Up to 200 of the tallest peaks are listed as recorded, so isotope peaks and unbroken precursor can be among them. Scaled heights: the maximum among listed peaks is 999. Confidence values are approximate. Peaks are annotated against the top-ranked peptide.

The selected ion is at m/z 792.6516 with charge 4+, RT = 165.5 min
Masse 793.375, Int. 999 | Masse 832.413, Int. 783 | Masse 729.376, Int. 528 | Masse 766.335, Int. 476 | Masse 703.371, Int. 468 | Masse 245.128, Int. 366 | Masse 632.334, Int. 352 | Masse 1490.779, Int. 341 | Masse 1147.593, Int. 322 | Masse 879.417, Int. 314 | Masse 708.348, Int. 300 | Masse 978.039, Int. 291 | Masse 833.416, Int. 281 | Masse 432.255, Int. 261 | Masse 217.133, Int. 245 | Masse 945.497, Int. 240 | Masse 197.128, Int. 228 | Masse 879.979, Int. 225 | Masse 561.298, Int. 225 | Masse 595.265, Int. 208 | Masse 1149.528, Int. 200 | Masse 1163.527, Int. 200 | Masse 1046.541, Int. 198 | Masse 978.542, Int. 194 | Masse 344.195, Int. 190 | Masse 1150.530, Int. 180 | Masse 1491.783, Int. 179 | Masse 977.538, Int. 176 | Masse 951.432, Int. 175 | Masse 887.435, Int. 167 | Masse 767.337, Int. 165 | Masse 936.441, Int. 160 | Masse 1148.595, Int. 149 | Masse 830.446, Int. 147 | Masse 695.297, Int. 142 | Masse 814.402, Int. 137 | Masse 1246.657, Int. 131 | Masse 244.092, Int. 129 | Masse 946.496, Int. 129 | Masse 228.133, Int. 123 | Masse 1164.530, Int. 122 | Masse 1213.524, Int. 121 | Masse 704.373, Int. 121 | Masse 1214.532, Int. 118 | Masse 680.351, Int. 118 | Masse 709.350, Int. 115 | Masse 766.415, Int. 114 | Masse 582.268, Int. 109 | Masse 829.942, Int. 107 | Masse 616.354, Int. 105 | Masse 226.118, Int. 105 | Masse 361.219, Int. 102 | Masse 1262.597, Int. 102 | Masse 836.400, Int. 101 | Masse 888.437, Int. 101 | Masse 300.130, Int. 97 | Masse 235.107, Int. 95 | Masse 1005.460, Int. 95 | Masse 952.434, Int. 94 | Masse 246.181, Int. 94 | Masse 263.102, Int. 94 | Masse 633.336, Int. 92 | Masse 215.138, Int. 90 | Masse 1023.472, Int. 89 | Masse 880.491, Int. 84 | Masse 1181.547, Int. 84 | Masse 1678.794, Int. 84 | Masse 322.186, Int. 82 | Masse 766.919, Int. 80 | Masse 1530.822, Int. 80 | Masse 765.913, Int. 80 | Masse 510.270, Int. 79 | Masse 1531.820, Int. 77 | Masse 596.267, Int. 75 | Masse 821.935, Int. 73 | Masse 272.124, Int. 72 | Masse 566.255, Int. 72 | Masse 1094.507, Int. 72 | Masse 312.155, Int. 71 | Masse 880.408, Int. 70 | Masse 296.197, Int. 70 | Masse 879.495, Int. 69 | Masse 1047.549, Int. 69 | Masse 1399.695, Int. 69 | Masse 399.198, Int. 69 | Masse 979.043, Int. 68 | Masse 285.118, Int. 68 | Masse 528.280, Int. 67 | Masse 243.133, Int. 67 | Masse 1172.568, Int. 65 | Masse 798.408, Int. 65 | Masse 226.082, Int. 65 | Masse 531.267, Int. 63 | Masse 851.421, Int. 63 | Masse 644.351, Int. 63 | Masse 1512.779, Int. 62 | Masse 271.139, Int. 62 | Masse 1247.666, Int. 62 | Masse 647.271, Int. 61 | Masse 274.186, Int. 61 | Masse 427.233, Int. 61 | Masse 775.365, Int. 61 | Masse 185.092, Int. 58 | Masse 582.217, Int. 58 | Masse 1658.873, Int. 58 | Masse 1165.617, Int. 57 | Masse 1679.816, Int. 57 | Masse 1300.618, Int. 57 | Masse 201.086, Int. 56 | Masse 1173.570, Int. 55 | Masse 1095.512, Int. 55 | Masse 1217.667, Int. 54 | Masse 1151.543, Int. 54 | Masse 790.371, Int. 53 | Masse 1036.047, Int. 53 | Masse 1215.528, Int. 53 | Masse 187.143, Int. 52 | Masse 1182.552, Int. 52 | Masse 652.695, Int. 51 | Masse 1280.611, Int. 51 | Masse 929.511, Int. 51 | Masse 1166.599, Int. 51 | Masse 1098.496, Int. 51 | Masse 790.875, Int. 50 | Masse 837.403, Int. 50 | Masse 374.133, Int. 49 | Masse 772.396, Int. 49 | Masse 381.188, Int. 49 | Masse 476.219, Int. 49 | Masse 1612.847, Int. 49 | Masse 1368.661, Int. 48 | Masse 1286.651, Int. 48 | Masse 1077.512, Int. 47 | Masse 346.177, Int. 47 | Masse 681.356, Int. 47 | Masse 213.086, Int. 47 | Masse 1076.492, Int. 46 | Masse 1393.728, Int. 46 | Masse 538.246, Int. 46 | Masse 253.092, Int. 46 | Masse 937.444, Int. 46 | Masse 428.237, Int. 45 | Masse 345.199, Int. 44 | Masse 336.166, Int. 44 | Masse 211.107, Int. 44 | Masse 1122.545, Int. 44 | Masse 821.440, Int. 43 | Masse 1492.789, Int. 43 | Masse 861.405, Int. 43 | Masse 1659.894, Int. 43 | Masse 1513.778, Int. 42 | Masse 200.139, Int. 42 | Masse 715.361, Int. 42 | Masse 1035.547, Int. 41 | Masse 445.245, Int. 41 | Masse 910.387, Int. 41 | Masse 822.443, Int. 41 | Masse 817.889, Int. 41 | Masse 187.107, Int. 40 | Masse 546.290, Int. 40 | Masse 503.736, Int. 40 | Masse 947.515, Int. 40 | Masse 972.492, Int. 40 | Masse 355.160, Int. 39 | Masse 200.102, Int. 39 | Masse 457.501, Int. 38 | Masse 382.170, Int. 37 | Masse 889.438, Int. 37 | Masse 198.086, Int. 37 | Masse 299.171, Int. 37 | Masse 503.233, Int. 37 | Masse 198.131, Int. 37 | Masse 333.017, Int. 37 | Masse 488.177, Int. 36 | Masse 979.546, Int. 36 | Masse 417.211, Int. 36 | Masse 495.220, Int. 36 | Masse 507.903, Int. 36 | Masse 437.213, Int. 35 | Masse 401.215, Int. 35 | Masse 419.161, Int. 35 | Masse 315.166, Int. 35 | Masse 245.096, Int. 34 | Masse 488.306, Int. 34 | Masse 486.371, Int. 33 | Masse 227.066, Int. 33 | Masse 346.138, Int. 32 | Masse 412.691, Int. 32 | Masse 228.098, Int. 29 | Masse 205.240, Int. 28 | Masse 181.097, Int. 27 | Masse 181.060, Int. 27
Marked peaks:
246.18: y2
488.31: y4
947.52: y8
1217.67: y10
1530.82: y13
765.91: y13²⁺
830.45: y14²⁺
879.98: y15²⁺
929.51: y16²⁺
978.04: y17²⁺
1035.55: y18²⁺
1166.60: y20²⁺
538.25: b4
595.27: b5
708.35: b6
836.40: b7
951.43: b8
476.22: b8²⁺
1098.50: b9
1213.52: b10
821.44: y14-H2O²⁺
821.94: y14-NH3²⁺
531.27: b5-CH4SO
644.35: b6-CH4SO
887.44: b8-CH4SO
1149.53: b10-CH4SO
647.27: b11-NH3²⁺
680.35: a6
596.27: b5 isotope
681.36: a6 isotope
709.35: b6 isotope
766.42: y13²⁺ isotope
766.92: y13²⁺ 2nd isotope
822.44: y14-NH3²⁺ isotope
837.40: b7 isotope
888.44: b8-CH4SO isotope
889.44: b8-CH4SO 2nd isotope
952.43: b8 isotope
978.54: y17²⁺ isotope
979.04: y17²⁺ 2nd isotope
979.55: y17²⁺ 3rd isotope
1036.05: y18²⁺ isotope
1150.53: b10-CH4SO isotope
1151.54: b10-CH4SO 2nd isotope
1214.53: b10 isotope
1215.53: b10 2nd isotope
1531.82: y13 isotope
Peptide: RM(+15.99)SFGIQDFDPVVQ(+0.98)AEINRPQSFELVK, probability 0.65; else RM(+15.99)SFGIQDFDPVVQAEINRPQSFELVK selected as M+1, probability 0.10
Precursor neutral mass: 3166.577 Da

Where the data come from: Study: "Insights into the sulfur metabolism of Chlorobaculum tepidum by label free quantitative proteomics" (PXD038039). Taxon: Chlorobaculum tepidum TLS. Experimental condition: material: whole cell lysate; time: 40 hours post incubation. Cleavage enzyme: trypsin. Peptide fragmentation: HCD.